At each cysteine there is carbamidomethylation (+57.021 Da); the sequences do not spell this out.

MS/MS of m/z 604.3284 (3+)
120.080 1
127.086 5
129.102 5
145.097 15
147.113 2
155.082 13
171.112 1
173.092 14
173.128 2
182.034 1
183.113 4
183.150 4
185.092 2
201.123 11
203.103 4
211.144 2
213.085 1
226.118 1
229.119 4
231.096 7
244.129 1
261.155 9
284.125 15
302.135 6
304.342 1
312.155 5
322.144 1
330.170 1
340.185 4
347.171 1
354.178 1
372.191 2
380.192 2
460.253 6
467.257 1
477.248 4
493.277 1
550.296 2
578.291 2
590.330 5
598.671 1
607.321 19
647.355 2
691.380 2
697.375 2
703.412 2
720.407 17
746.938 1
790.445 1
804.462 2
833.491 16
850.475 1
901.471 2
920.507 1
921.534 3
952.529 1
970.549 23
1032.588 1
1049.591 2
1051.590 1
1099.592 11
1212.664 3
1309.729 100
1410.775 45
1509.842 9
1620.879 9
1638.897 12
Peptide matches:
1) ATEVTPLEHLIFAQNK (confidence 99%)
Formula: C82H131N21O25 | Monoisotopic mass: 1809.9625 Da | Precursor mass error: +0.5 ppm | Cleavages seen: 12 of 15 | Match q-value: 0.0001 | Order taken from the database: A1-T2, P6-L7, A13-Q14
Fragment matches: imm. F (120.08), y_1-H2O (129.10), a_2 (145.10), y_1 (147.11), b_2-H2O (155.08), b_2 (173.09), int VT-CO (173.13), int VT-H2O (183.11), int PL-CO (183.15), int VT (201.12), int TE-CO (203.10), int PL (211.14), int TE-H2O (213.09), int EV (229.12), int TE (231.10), y_2-NH3 (244.13), y_2 (261.16), b_3-H2O (284.13), b_3 (302.14), int PLE (340.19), int FAQ (347.17), y_3-NH3 (372.19), int LEH (380.19), y_4 (460.25), int PLEH (477.25), int LEHL (493.28), y_9++ (550.30), int PLEHL (590.33), y_5 (607.32), y_12-NH3++ (697.38), int PLEHLI (703.41), y_6 (720.41), y_7 (833.49), y_8 (970.55), y_9 (1099.59), y_11 (1309.73), y_12 (1410.78), y_13 (1509.84), y_14-H2O (1620.88), y_14 (1638.90)

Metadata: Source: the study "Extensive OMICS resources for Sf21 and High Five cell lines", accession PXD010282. The study covers Spodoptera frugiperda and Trichoplusia ni. Experimental condition: strain: High Five; material: cells; extract: tryptic peptides, high pH reversed-phase prefractionated; method: MaxQuant Andromeda peak list, HCD FTMS. The protease used was trypsin. Charge deconvolution was applied to those fragments whose charge was readable.